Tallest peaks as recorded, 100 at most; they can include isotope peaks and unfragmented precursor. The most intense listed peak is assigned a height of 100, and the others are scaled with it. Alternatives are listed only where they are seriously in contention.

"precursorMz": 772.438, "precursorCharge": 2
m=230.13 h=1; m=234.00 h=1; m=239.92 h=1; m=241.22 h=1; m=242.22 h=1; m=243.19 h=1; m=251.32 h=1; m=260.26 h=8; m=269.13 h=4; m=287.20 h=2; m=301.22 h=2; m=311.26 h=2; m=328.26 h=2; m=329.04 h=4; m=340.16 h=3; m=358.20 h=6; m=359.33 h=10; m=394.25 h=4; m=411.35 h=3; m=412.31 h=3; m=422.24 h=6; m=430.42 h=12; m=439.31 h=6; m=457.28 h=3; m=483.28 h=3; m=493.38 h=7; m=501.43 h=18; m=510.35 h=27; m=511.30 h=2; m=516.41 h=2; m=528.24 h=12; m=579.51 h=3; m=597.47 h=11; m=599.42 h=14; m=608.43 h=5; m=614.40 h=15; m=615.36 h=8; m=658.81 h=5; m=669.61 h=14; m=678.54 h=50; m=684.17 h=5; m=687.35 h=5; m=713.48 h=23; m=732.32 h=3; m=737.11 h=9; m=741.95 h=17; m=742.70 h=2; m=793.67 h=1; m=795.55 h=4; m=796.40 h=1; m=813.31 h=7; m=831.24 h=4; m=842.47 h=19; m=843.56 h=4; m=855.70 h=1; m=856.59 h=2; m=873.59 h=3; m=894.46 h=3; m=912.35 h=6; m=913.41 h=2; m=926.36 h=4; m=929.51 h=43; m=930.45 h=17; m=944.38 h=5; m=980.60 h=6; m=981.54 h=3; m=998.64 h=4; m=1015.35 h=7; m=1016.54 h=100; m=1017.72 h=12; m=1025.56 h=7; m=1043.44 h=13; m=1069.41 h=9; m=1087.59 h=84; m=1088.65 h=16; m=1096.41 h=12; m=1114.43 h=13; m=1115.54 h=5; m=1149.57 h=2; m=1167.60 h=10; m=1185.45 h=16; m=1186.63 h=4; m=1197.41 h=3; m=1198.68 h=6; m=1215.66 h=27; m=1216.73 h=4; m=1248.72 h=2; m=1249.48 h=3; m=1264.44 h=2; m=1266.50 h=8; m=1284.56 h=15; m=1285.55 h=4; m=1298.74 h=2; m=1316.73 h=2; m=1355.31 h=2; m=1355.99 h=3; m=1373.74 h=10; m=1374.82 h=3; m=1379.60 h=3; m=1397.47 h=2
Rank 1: AVGTQASSEVIAAVLK
Est. probability: 99%
Modified residues: none | Molecular formula: C67H118N18O23 | Calculated monoisotopic mass: 1542.8617 Da | Bonds covered: 14 of 15 | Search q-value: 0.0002 | Organism: Bacillus subtilis | Neutral mass: 1542.861 Da | Residues whose order the peaks leave open: L15-K16
Labelled peaks: 260.26 (y2), 359.33 (y3), 430.42 (y4), 501.43 (y5), 614.40 (y6), 713.48 (y7), 842.47 (y8), 929.51 (y9), 1016.54 (y10), 1087.59 (y11), 1215.66 (y12), 608.43 (y12^2+), 658.81 (y13^2+), 1373.74 (y14), 687.35 (y14^2+), 737.11 (y15^2+), 329.04 (b4), 457.28 (b5), 528.24 (b6), 831.24 (b9), 930.45 (b10), 1043.44 (b11), 1114.43 (b12), 1185.45 (b13), 1284.56 (b14), 483.28 (y5-H2O), 998.64 (y10-H2O), 1198.68 (y12-NH3), 599.42 (y12-H2O^2+), 678.54 (y14-H2O^2+), 311.26 (b4-H2O), 439.31 (b5-H2O), 510.35 (b6-H2O), 813.31 (b9-H2O), 912.35 (b10-H2O), 1025.56 (b11-H2O), 1167.60 (b13-H2O), 843.56 (y8 isotope), 1017.72 (y10 isotope), 1088.65 (y11 isotope), 1115.54 (b12 isotope), 1186.63 (b13 isotope), 1216.73 (y12 isotope), 1285.55 (b14 isotope), 1374.82 (y14 isotope)

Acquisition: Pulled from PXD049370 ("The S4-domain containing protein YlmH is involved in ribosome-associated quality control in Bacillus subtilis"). The sample material stems from Bacillus subtilis subsp. subtilis str. 168. Sample details: strain: 168; material: cells; medium: LB; extract: anti-FLAG affinity pull-down, in-gel tryptic digest. Proteins were cut into peptides with trypsin. Spectra were acquired on Q Exactive Plus. The fragment scans are low resolution (about ±0.5 m/z).